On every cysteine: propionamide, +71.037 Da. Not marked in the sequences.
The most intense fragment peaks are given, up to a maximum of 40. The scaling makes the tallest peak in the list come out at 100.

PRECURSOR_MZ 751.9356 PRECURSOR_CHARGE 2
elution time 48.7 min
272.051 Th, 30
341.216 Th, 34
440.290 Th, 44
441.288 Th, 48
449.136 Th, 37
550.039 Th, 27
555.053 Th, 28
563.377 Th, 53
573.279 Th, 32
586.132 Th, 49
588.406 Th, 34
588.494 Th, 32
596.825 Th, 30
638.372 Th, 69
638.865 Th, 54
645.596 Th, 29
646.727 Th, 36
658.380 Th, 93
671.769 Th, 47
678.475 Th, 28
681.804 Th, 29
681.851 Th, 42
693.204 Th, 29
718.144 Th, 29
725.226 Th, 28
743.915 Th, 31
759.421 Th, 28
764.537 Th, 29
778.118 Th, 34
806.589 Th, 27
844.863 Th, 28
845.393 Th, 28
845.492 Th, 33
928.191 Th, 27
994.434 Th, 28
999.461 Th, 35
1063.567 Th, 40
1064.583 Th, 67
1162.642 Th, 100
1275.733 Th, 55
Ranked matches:
1. VQIVYK[+114.0429]PVDLSK: toss-up
Ions assigned: b3 = 341.216; b4 = 440.290; y10^2+ = 638.372; y6 = 658.380; b6 = 845.492; y8 = 1063.567; y9 = 1162.642; y10 = 1275.733

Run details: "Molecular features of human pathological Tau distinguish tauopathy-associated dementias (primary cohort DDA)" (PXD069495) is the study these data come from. Organism of origin: Homo sapiens. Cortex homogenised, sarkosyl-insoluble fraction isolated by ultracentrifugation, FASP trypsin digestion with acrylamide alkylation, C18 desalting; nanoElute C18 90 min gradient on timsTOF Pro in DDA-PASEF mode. Sample details: material: cerebral cortex; clinical group: Alzheimer disease; extract: sarkosyl-insoluble fraction. The protease used was trypsin. Instrument used: timsTOF Pro.